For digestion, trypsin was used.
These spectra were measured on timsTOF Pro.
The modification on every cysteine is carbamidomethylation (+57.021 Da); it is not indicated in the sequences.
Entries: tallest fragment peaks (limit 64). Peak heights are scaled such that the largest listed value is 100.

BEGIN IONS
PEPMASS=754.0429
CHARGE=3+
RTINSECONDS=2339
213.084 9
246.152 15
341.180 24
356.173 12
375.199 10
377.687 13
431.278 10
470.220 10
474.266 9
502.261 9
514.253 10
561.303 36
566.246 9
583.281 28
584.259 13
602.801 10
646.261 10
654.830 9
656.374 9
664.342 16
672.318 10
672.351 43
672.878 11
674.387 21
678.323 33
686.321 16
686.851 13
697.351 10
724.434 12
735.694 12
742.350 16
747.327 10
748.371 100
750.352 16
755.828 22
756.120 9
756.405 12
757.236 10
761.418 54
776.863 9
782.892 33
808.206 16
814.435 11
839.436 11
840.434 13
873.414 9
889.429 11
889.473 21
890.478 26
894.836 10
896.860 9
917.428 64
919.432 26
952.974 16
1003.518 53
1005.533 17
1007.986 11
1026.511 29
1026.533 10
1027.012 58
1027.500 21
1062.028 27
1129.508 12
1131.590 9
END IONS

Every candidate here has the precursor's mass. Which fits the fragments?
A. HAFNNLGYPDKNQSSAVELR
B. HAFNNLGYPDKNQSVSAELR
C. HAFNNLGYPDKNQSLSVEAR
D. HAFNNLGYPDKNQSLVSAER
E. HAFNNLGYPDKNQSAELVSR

It is C, HAFNNLGYPDKNQSLSVEAR. Matched b and y fragment ions: 19 for A, 19 for B, 23 for C, 21 for D and 19 for E.

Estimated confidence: 0.99
Interpreted peaks: 246.15 = y2; 341.18 = internal PDK; 356.17 = b3; 375.20 = y3; 377.69 = b7^2; 470.22 = b4; 474.27 = y4; 502.26 = y9^2; 561.30 = y5; 566.25 = b5-H2O; 583.28 = internal PDKNQ; 584.26 = b5; 656.37 = y6-H2O; 672.35 = y12^2; 674.39 = y6; 686.32 = b12^2; 697.35 = b6; 748.37 = prec-NH3^3; 750.35 = b13^2; 761.42 = y7; 889.43 = a8; 889.47 = y8; 917.43 = b8; 952.97 = y17^2; 1003.52 = y9; 1007.99 = b18^2; 1026.51 = y18^2; 1027.01 = y18^2 iso1; 1062.03 = y19^2; 1129.51 = b10